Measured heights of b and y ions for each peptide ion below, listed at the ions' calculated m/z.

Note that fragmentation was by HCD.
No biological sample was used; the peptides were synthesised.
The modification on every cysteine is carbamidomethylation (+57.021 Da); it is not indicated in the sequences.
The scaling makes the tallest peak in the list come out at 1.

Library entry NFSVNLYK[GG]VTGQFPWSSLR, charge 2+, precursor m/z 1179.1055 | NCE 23
* 745.399=0.030 = y6
* 892.468=0.010 = y7
* 1077.548=0.020 = y9
* 1080.547=0.010 = b8
* 1178.595=0.040 = y10
* 1179.616=1.000 = b9
* 1277.664=0.010 = y11

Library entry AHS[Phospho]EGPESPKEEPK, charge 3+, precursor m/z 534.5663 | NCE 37
* 147.113=0.330 = y1
* 209.103=0.880 = b2
* 244.166=1.000 = y2
* 364.203=0.160 = y6²⁺
* 407.719=0.140 = y7²⁺
* 502.251=0.170 = y4
* 520.767=0.120 = y9²⁺
* 549.277=0.130 = y10²⁺
* 562.166=0.320 = b5
* 630.346=0.220 = y5
* 727.398=0.440 = y6
* 814.430=0.180 = y7
* 875.293=0.070 = b8
* 1040.526=0.090 = y9
* 1097.547=0.070 = y10

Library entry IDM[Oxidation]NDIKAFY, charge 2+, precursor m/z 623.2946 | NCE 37
* 182.081=1.000 = y1
* 229.118=0.460 = b2
* 329.150=0.480 = y2
* 376.154=0.190 = b3
* 400.187=0.030 = y3
* 490.197=0.140 = b4
* 509.239=0.050 = y8²⁺
* 528.282=0.730 = y4
* 605.224=0.590 = b5
* 641.366=0.230 = y5
* 718.308=0.110 = b6
* 756.393=0.090 = y6
* 846.403=0.020 = b7
* 870.436=0.130 = y7
* 917.440=0.140 = b8
* 1017.471=0.030 = y8
* 1132.498=0.060 = y9